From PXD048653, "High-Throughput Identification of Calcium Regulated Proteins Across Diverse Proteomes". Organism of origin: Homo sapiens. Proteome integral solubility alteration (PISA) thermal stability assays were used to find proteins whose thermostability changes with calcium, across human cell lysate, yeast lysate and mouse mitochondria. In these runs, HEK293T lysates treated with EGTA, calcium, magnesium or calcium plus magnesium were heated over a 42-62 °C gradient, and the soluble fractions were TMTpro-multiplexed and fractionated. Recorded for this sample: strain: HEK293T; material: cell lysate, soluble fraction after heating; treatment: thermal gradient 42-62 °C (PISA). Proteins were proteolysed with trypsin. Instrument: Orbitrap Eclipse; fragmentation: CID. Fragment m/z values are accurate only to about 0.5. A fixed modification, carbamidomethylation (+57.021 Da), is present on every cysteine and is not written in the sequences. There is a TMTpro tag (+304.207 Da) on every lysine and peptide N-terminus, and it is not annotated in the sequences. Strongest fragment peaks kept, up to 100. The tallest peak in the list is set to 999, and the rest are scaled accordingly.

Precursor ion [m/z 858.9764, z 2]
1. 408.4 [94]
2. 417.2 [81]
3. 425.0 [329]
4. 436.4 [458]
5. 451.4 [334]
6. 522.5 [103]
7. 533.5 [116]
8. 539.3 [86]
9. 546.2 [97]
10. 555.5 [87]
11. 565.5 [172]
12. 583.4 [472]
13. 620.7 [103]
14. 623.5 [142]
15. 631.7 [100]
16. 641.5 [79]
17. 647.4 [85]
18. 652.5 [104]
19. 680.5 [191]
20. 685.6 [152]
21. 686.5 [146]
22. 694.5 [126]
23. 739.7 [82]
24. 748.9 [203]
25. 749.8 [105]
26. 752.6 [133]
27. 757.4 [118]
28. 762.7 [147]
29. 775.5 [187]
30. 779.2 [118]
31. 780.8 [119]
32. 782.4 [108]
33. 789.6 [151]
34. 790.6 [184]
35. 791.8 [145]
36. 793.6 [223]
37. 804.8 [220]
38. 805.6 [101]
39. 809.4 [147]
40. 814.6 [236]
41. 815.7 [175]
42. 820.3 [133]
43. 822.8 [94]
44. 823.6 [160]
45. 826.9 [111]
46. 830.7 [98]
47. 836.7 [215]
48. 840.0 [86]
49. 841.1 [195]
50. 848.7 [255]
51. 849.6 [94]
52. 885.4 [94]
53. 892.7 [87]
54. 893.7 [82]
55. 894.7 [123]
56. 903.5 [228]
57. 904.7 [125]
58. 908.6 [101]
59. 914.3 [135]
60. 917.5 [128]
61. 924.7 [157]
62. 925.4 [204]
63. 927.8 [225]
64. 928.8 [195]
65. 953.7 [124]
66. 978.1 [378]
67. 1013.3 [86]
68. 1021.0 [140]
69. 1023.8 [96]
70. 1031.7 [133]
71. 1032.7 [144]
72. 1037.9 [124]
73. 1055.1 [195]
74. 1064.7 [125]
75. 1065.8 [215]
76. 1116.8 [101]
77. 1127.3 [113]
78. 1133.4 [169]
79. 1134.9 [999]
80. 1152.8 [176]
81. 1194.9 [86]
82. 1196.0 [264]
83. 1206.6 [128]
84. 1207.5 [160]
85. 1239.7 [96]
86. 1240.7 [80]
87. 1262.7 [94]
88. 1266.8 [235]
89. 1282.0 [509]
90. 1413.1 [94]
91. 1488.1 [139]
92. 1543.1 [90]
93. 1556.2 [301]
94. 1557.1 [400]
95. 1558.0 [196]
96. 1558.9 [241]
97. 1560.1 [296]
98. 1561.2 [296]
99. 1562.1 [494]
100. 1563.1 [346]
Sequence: MFPLTEENK (confident)
Elemental formula: C65[13C]14H127N13[15N]4O22S; Precursor error: -1.8 ppm; Share of listed intensity explained: 26%; Cleavages seen: 8 of 8; Protein match: tRNA pseudouridine synthase Pus10 (PUS10, Q3MIT2); Location: 1-9; Organism: Homo sapiens; Precursor neutral mass: 1715.938 Da
Explained peaks: 1134.9 y7; 1282.0 y8; 583.4 b2; 436.4 b1; 451.4 y1; 1266.8 b8; 793.6 b4; 680.5 b3; 1152.8 b7; 565.5 y2; 823.6 y4; 924.7 y5; 694.5 y3; 894.7 b5; 652.5 a3; 408.4 a1; 555.5 a2; 641.5 y8++